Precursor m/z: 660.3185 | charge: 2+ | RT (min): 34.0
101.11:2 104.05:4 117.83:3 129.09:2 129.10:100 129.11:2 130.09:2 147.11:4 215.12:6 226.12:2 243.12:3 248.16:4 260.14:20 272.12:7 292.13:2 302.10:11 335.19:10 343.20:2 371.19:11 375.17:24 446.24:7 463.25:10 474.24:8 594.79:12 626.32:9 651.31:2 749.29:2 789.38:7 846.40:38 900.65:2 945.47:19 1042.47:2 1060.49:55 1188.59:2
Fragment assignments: y1 (147.11), y2 (248.16), y3 (335.19), y4 (463.25), y5 (626.32), y6 (789.38), y7 (846.40), y8 (945.47), y9 (1060.49), y10 (1188.59), y10++ (594.79), b2 (260.14), b3 (375.17), b4 (474.24), y1-H2O (129.10), y1-NH3 (130.09), y9-H2O (1042.47), b2-NH3 (243.12), precursor-H2O++ (651.31), DVG internal (272.12), YQ internal (292.13), KDV internal (343.20), imm K (101.11), imm M (104.05)
Interpretation: MKDVGYYQSTK
How sure: 99%
Modifications: none | Formula: C58H90N14O19S | Intensity explained: 88% | Cleavages seen: 10 of 10 | Observed mass: 1318.622 Da

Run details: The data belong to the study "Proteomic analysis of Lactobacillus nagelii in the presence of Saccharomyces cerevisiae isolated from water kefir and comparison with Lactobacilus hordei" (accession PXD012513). The sample: organism: Liquorilactobacillus hordei; strain: TMW 1.1822; material: whole culture cells; treatment: none (single culture); time: 10 hour; medium: water kefir medium. Digest: trypsin. Instrument: Q Exactive HF, HCD.